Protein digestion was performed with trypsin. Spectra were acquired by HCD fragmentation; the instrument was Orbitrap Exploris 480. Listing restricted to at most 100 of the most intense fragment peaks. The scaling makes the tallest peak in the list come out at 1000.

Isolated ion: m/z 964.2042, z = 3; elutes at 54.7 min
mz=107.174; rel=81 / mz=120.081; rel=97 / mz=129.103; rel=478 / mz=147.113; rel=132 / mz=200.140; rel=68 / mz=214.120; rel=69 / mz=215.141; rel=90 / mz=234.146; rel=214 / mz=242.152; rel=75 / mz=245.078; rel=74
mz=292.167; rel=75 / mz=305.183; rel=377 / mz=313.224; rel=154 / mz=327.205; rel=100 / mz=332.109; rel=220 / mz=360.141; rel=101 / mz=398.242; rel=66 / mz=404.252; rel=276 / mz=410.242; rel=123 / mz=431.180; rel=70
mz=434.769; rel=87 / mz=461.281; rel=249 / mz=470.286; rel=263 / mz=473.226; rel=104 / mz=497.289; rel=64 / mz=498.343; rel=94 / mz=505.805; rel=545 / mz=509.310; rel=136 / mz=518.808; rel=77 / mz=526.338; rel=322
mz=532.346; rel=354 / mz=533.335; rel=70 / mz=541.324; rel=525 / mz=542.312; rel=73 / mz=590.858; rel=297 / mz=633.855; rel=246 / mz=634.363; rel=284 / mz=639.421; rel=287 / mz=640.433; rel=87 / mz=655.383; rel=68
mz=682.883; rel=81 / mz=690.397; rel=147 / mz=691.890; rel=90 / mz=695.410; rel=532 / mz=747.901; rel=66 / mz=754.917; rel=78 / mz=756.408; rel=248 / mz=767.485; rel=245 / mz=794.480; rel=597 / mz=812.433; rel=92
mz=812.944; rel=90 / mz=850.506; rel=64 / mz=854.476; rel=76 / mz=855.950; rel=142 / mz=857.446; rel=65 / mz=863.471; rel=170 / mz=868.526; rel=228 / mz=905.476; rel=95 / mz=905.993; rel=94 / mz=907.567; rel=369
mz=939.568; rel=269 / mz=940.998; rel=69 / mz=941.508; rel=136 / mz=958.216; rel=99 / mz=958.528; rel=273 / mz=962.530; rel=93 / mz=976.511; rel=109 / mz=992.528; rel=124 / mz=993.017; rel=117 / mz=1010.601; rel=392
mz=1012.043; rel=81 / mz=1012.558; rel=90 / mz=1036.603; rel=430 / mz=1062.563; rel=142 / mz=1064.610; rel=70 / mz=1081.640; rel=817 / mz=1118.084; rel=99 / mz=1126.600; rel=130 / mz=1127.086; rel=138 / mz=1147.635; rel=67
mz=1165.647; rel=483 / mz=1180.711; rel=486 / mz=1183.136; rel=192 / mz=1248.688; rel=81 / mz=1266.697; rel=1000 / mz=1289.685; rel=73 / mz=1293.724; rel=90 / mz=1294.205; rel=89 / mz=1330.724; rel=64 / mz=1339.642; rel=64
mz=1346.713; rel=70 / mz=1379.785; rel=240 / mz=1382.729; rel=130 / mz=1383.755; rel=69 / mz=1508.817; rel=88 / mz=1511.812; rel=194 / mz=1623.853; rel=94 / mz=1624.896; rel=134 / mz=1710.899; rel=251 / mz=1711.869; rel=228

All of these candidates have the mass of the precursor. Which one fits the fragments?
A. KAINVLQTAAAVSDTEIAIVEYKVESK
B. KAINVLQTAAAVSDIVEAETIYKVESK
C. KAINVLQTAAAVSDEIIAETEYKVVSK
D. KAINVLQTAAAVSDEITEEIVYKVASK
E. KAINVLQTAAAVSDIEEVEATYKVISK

Choice D, KAINVLQTAAAVSDEITEEIVYKVASK. Matched fragment ions of the b and y series: 35 for A, 34 for B, 41 for C, 52 for D and 37 for E.

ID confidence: 0.99
Assignments:
129.103 → y1-H2O
147.113 → y1
200.140 → b2
214.120 → NV internal
215.141 → IT internal
234.146 → y2
242.152 → LQ internal
245.078 → DE internal
292.167 → YK internal
305.183 → y3
313.224 → b3
327.205 → INV internal
332.109 → SDE internal
360.141 → TEE internal
398.242 → AINV internal
404.252 → y4
410.242 → b4-NH3
431.180 → VSDE internal
434.769 → b8^2
461.281 → b9-H2O^2
470.286 → b9^2
473.226 → EITE internal
497.289 → b10-NH3^2
498.343 → a5
505.805 → b10^2
509.310 → b5-NH3
518.808 → y9^2
526.338 → b5
532.346 → y5
541.324 → b11^2
590.858 → b12^2
633.855 → y11^2
639.421 → b6
682.883 → b14-H2O^2
690.397 → y12^2
691.890 → b14^2
695.410 → y6
747.901 → b15-NH3^2
754.917 → y13^2
756.408 → b15^2
767.485 → b7
794.480 → y7
812.433 → y14^2
812.944 → b16^2
850.506 → b8-H2O
854.476 → b17-H2O^2
855.950 → y15^2
863.471 → b17^2
868.526 → b8
905.476 → y16^2
907.567 → y8
939.568 → b9
940.998 → y17^2
958.528 → parent-NH3^3
976.511 → y18^2
992.528 → b19^2
1010.601 → b10
1012.043 → y19^2
1036.603 → y9
1062.563 → y20^2
1064.610 → b11-NH3
1081.640 → b11
1118.084 → y21-NH3^2
1126.600 → y21^2
1147.635 → y10-H2O
1165.647 → y10
1180.711 → b12
1183.136 → y22^2
1248.688 → y11-H2O
1266.697 → y11
1289.685 → y24^2
1293.724 → b24^2
1379.785 → y12
1508.817 → y13
1511.812 → b15
1623.853 → y14
1624.896 → b16
1710.899 → y15